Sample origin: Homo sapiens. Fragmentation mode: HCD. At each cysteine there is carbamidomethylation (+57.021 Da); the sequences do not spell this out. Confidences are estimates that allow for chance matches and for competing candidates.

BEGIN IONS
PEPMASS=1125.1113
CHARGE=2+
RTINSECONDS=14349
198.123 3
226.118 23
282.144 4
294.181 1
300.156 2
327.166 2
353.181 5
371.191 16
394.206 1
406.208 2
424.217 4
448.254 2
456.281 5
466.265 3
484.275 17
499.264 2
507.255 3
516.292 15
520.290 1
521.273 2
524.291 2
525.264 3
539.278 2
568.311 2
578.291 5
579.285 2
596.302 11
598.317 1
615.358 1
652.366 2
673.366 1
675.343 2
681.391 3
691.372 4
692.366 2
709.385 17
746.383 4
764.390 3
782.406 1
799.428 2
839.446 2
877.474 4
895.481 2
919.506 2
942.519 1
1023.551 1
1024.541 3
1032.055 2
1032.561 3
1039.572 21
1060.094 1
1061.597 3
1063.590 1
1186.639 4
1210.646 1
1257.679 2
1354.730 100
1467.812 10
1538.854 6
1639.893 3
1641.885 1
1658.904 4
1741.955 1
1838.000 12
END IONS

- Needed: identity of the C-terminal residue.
  Arginine (R)

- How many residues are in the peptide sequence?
  Peptide length = 21 residues.

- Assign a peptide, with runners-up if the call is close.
  SVPQPTTAIPAFPPVMVPPFR 0.99

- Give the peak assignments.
  int PQ-CO at 198.12 | int PQ at 226.12 | int PTT-H2O at 282.14 | int PPV at 294.18 | int PTT at 300.16 | int QPT at 327.17 | int PTTA at 371.19 | b4-H2O at 394.21 | int PQPT at 424.22 | int PTTAI at 484.28 | y4-NH3 at 499.26 | y4 at 516.29 | int PPVMV at 524.29 | int PQPTT at 525.26 | int PQPTTA at 596.30 | y5 at 615.36 | b8-H2O at 764.39 | b8 at 782.41 | b9-H2O at 877.47 | b9 at 895.48 | y17++ at 919.51 | y8 at 942.52 | y19-NH3++ at 1023.55 | y19++ at 1032.06 | y19++ 13C at 1032.56 | y9 at 1039.57 | b11 at 1063.59 | y10 at 1186.64 | b12 at 1210.65 | y11 at 1257.68 | y12 at 1354.73 | y13 at 1467.81 | y14 at 1538.85 | y15 at 1639.89 | y17 at 1838.00

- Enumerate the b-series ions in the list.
  b8, b9, b11 and b12.

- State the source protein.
  Transcription elongation regulator 1 (TCERG1, O14776), residues 347 to 367.

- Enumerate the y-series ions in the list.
  y4, y5, y8, y9, y10, y11, y12, y13, y14, y15, y17 and y19.

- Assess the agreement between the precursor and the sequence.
  The calculated m/z equals 1125.1112; accordingly, the error equals +0.1 ppm.